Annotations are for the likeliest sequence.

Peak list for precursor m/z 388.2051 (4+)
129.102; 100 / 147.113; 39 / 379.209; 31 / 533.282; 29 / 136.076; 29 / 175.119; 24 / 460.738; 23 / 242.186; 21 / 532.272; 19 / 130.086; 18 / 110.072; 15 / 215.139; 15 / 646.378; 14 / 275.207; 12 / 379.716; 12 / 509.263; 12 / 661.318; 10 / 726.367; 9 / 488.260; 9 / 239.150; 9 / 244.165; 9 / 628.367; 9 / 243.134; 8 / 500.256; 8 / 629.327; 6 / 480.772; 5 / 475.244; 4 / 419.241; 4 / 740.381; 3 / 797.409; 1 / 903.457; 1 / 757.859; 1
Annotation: {"y1 +R": 175.119, "y6(2+)": 379.209, "y7(2+) +Y": 460.738, "y8(2+) +P": 509.263, "b3 +VRY": 419.241, "b4 +N": 533.282, "y6-17": 740.381, "y7-17": 903.457, "y8-18(2+)": 500.256, "b2-17": 239.150, "imm Y": 136.076}
Candidates: {"VRYNPYTNRPNR": "very likely, 90%"}
Chemical formula: C67H104N24O19; Calculated mass: 1548.7910 Da; Bonds covered: 5 of 11; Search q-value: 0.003; Source protein: Nuclear RNA export factor 1 (Nxf1, Q99JX7); Residues: 69-80; Observed mass: 1548.791 Da; Residues the ladder does not order: V1-Y3, T7-N11

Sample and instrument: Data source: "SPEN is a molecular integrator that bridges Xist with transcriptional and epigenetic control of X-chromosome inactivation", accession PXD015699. The biological material was derived from Mus musculus. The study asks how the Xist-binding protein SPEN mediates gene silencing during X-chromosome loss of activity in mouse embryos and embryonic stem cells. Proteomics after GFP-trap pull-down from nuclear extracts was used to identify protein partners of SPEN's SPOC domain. Protease used: trypsin. Which instrument and fragmentation? Q Exactive HF-X and HCD.